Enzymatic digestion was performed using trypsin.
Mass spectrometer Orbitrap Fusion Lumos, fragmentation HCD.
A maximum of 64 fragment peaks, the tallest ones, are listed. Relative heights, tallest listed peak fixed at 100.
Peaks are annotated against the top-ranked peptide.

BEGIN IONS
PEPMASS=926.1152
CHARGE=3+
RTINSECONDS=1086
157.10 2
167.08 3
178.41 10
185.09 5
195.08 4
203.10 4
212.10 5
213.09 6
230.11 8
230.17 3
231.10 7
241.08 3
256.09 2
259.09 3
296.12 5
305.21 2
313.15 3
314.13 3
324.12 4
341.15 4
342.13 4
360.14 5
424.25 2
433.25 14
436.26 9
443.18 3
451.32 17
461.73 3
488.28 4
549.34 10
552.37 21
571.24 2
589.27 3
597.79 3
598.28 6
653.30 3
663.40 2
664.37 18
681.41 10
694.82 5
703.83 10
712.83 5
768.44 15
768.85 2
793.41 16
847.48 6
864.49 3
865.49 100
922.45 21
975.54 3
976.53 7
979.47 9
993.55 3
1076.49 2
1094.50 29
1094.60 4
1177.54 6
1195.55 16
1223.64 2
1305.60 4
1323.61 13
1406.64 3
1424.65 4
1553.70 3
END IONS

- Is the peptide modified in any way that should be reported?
  Yes, a TMTpro tag on the N-terminus and a TMTpro tag on K19.

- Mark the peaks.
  [(451.32, "y1"), (552.37, "y2"), (681.41, "y3"), (768.44, "y4"), (865.49, "y5"), (433.25, "y5(2+)"), (993.55, "y6"), (1094.60, "y7"), (1223.64, "y8"), (436.26, "b1"), (549.34, "b2"), (664.37, "b3"), (793.41, "b4"), (922.45, "b5"), (979.47, "b6"), (1094.50, "b7"), (1195.55, "b8"), (1323.61, "b9"), (1424.65, "b10"), (1553.70, "b11"), (663.40, "y3-H2O"), (847.48, "y5-H2O"), (424.25, "y5-H2O(2+)"), (975.54, "y6-H2O"), (976.53, "y6-NH3"), (488.28, "y6-H2O(2+)"), (1076.49, "b7-H2O"), (1177.54, "b8-H2O"), (1305.60, "b9-H2O"), (1406.64, "b10-H2O"), (157.10, "PS-CO internal"), (167.08, "PS-H2O internal"), (185.09, "PS internal"), (203.10, "TE-CO internal"), (212.10, "TQ-H2O internal"), (213.09, "TE-H2O internal"), (230.11, "TQ internal"), (231.10, "TE internal"), (241.08, "EE-H2O internal"), (259.09, "EE internal"), (296.12, "PSE-H2O internal"), (313.15, "QPS internal"), (314.13, "PSE internal"), (342.13, "TEE-H2O internal"), (360.14, "TEE internal"), (305.21, "cleaved tag")]

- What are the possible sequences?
  [TMTpro]-MLDEEGDTQTEETQPSETK[TMTpro], 0.99